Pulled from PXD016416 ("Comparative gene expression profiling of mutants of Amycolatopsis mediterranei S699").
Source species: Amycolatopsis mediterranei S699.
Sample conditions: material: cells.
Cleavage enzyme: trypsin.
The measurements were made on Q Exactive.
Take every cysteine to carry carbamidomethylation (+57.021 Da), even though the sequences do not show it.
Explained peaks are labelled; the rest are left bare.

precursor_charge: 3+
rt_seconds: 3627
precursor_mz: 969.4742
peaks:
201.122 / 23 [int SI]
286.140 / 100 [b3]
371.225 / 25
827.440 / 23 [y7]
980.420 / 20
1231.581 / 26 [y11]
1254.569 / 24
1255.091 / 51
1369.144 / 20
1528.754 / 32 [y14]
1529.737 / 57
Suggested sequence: VADIGEDDIVVHDPSITDTSYAFALSR
Estimated probability: 60%
Lower-ranked matches: nothing close
Precursor neutral mass: 2905.401 Da